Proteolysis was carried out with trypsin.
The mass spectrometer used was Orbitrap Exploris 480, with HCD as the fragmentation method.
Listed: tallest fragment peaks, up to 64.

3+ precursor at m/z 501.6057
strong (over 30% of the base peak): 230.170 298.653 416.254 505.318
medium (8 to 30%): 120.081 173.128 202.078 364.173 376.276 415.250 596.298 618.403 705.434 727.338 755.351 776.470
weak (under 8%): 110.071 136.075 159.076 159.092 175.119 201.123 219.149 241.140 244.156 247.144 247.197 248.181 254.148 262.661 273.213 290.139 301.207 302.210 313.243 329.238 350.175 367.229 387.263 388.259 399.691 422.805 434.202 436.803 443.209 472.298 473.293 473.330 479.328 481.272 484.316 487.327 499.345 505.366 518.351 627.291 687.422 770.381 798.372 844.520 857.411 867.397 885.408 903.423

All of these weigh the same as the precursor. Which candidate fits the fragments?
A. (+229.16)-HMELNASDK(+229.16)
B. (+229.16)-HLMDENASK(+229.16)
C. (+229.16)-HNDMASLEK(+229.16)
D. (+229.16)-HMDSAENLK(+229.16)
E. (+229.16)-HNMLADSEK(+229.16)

C, i.e. (+229.16)-HNDMASLEK(+229.16).

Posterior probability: 99%
Annotation: 298.653 -> b3(2+), 505.318 -> y2, 230.170 -> cleaved tag, 596.298 -> b3, 376.276 -> y1, 705.434 -> y4, 618.403 -> y3, 364.173 -> b4(2+), 173.128 -> SL-28 internal, 727.338 -> b4, 776.470 -> y5, 434.202 -> b6-18(2+), 110.071 -> immonium H, 241.140 -> b2(2+), 367.229 -> b1, 399.691 -> b5(2+), 798.372 -> b5, 290.139 -> b3-17(2+), 885.408 -> b6, 867.397 -> b6-18, 481.272 -> b2, 201.123 -> SL internal, 770.381 -> a5, 443.209 -> b6(2+), 687.422 -> y4-18, 159.076 -> AS internal, 857.411 -> a6, 244.156 -> y2-18(2+)